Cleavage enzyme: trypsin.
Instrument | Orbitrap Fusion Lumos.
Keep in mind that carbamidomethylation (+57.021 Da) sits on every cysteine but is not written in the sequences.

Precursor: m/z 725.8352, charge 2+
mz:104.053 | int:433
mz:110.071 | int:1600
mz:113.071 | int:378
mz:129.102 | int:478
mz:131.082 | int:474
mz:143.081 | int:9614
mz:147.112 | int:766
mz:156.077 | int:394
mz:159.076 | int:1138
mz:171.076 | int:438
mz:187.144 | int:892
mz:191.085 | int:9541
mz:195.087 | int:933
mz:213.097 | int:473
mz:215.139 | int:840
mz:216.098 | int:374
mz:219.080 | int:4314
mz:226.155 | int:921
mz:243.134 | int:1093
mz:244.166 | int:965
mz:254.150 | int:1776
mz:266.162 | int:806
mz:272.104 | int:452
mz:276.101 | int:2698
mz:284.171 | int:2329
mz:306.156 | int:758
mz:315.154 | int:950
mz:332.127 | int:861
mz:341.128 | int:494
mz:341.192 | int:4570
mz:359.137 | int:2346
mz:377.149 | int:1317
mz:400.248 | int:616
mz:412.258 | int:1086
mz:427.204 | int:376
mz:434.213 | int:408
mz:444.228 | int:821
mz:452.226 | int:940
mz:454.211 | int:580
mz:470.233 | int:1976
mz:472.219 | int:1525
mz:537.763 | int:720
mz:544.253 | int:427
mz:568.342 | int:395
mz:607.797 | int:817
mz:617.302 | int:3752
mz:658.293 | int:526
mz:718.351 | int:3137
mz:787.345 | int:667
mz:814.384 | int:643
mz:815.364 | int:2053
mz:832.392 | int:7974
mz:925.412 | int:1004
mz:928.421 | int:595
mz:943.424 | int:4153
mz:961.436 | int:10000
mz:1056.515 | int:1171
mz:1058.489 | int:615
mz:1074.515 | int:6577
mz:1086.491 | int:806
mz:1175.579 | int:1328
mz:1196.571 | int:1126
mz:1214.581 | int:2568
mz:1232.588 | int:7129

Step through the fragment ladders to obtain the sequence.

At charge 2+, a precursor m/z of 725.8352 gives a neutral mass of 1449.656 Da.

Beginning at water plus a proton (19.018), read the y ions from the C-terminus:
y1 147.112: +128.094 = K
y2 284.171: +137.059 = H
y3 341.192: +57.021 = G
y4 470.233: +129.041 = E
y5 617.302: +147.069 = F
y6 718.351: +101.049 = T
y7 832.392: +114.041 = N
y8 961.436: +129.044 = E
y9 1074.515: +113.079 = L/I
y11 1232.588: +158.073 = perhaps A + S, or G + T (order unknown)
Final y -> MH+: 218.08 = perhaps A + M(+15.99), or M + S (order unknown)

b series | from N-terminus | start H+ (1.007):
b2 219.080: +218.073 = perhaps A + M(+15.99), or M + S (order unknown)
b3 276.101: +57.021 = G
b4 377.149: +101.048 = T

Reading, N- to C-terminus: [218.073]GTLENTFEGHK (unresolved stretches are given as masses). L is written for L/I.

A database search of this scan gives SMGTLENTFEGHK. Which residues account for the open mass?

- SM: calculated 218.073, observed 218.073
The peptide's calculated mass is 1449.656 Da.

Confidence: 99%
Assignments: 104.053 [M immonium], 110.071 [H immonium], 129.102 [y1-H2O+], 131.082 [int(GT-CO)], 147.112 [y1+], 159.076 [int(GT)], 187.144 [int(TL-CO)], 191.085 [a2+], 195.087 [int(GH)], 215.139 [int(TL)], 216.098 [int(NT)], 219.080 [b2+], 243.134 [int(LE)], 266.162 [y2-H2O+], 276.101 [b3+], 284.171 [y2+], 341.192 [y3+], 359.137 [b4-H2O+], 377.149 [b4+], 452.226 [y4-H2O+], 470.233 [y4+], 472.219 [b5-H2O+], 537.763 [y9++], 607.797 [y11-H2O++], 617.302 [y5+], 718.351 [y6+], 814.384 [y7-H2O+], 815.364 [y7-NH3+], 832.392 [y7+], 943.424 [y8-H2O+], 961.436 [y8+], 1056.515 [y9-H2O+], 1074.515 [y9+], 1214.581 [y11-H2O+], 1232.588 [y11+]